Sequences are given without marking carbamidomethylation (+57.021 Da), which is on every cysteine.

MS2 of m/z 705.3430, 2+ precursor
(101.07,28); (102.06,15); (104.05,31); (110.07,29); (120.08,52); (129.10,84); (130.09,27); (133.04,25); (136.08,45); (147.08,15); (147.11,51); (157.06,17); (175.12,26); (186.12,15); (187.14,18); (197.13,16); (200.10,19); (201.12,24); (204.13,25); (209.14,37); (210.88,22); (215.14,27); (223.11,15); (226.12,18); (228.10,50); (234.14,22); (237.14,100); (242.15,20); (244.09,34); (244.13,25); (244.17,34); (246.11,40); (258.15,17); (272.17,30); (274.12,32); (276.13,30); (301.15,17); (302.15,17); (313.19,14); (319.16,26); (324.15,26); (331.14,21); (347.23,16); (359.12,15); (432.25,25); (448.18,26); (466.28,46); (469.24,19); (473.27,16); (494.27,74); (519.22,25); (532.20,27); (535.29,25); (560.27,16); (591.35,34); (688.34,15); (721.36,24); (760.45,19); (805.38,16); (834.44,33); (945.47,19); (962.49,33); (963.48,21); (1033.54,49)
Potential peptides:
- SSAMAQIADMEKK: 99%
PTMs: none
Calculated monoisotopic mass: 1408.6690 Da
Precursor error: +1.7 ppm
Explained intensity: 33%
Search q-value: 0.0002
Precursor neutral mass: 1408.671 Da
What each peak is:
147.11	y1
535.29	y4
721.36	y6
834.44	y7
962.49	y8
1033.54	y9
246.11	b3
448.18	b5
129.10	y1-H2O
130.09	y1-NH3
945.47	y8-NH3
157.06	b2-H2O
228.10	b3-H2O
147.08	a2
313.19	internal AQI
331.14	internal MAQ
101.07	imm Q
102.06	imm E
104.05	imm M

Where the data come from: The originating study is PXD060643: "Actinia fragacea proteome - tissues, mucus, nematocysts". The sample material stems from Actinia fragacea. SDT lysis with sonication (tissues homogenised), FASP with trypsin digestion, C18 desalting; nano-LC-MS/MS on PepMap C18 column, Q Exactive HF, positive mode, data-dependent top-15 acquisition. Experimental condition: extract: SDT buffer protein extract, trypsin digest. Proteins were subjected to digestion with trypsin. Spectra were recorded on Q Exactive HF using HCD fragmentation.